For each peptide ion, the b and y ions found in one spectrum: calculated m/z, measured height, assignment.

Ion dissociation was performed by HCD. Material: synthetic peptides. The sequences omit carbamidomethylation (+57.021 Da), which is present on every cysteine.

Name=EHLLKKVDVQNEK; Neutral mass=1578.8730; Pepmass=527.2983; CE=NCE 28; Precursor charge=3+
Product m/z|I(rel)|Annotation
147.113|0.16|y(1)
267.109|0.50|b(2)
276.155|0.03|y(2)
309.166|0.01|y(5)^2
375.237|0.12|b(6)^2
380.193|0.22|b(3)
390.198|0.06|y(3)
416.214|0.03|y(7)^2
424.771|0.12|b(7)^2
480.261|0.22|y(8)^2
482.285|0.11|b(8)^2
493.277|0.06|b(4)
518.257|0.18|y(4)
531.819|0.04|b(9)^2
544.309|0.24|y(9)^2
595.848|0.04|b(10)^2
600.851|0.46|y(10)^2
617.325|0.24|y(5)
621.372|0.03|b(5)
652.870|0.04|b(11)^2
657.393|1.00|y(11)^2
717.391|0.10|b(12)^2
725.922|0.03|y(12)^2
732.352|0.33|y(6)
749.467|0.02|b(6)
831.421|0.19|y(7)
848.535|0.01|b(7)
959.516|0.07|y(8)
1087.611|0.01|y(9)

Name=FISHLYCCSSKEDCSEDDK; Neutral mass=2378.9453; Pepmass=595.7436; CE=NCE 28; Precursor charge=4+
Product m/z|I(rel)|Annotation
147.113|0.07|y(1)
261.160|0.10|b(2)
262.140|0.20|y(2)
299.671|0.02|b(5)^2
377.167|0.05|y(3)
461.218|0.04|b(7)^2
485.251|0.04|b(4)
487.182|0.02|y(12)^3
506.209|0.04|y(4)
540.525|0.05|y(13)^3
563.222|0.04|y(9)^2
593.241|0.12|y(5)
606.738|0.12|y(10)^2
650.254|0.25|y(11)^2
678.261|0.10|y(16)^3
707.272|1.00|y(17)^3
730.269|0.30|y(12)^2
744.966|0.33|y(18)^3
745.287|0.43|b(18)^3
753.272|0.07|y(6)
761.398|0.10|b(6)
810.285|0.21|y(13)^2
814.348|0.08|b(13)^2
868.299|0.06|y(7)
891.816|0.18|y(14)^2
894.363|0.02|b(14)^2
921.429|0.06|b(7)
948.358|0.22|y(15)^2
997.341|0.07|y(8)

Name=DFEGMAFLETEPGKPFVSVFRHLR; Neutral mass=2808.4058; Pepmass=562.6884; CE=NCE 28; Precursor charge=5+
Product m/z|I(rel)|Annotation
175.119|0.03|y(1)
263.103|0.20|b(2)
392.145|0.05|b(3)
419.912|0.03|y(10)^3
449.167|0.09|b(4)
457.770|0.03|y(7)^2
462.610|0.02|y(11)^3
481.617|0.02|y(12)^3
513.968|1.00|y(13)^3
556.983|0.08|y(14)^3
580.207|0.10|b(5)
580.838|0.02|y(9)^2
590.665|0.36|y(15)^3
629.364|0.57|y(10)^2
633.679|0.80|y(16)^3
651.244|0.28|b(6)
671.374|0.61|y(17)^3
720.397|0.20|y(18)^3
721.923|0.11|y(12)^2
744.076|0.08|y(19)^3
770.449|0.71|y(13)^2
798.313|0.20|b(7)
834.970|0.06|y(14)^2
885.494|0.14|y(15)^2
911.397|0.03|b(8)
950.015|0.05|y(16)^2

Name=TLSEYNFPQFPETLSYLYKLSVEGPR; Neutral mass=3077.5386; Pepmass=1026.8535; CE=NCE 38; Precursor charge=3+
Product m/z|I(rel)|Annotation
175.119|0.16|y(1)
215.139|0.75|b(2)
272.172|0.09|y(2)
302.171|0.28|b(3)
329.193|1.00|y(3)
431.214|0.12|b(4)
458.236|0.17|y(4)
524.793|0.03|y(9)^2
557.304|0.13|y(5)
594.277|0.05|b(5)
644.336|0.49|y(6)
708.320|0.03|b(6)
757.420|0.52|y(7)
762.925|0.04|y(13)^2
813.448|0.10|y(14)^2
855.388|0.06|b(7)
885.515|0.45|y(8)
926.496|0.25|y(16)^2
1000.030|0.11|y(17)^2
1048.579|0.58|y(9)
1112.586|0.06|y(19)^2
1161.663|0.39|y(10)
1324.726|0.26|y(11)
1411.758|0.52|y(12)
1524.842|0.21|y(13)
1625.890|0.14|y(14)
1754.932|0.05|y(15)
1851.985|0.40|y(16)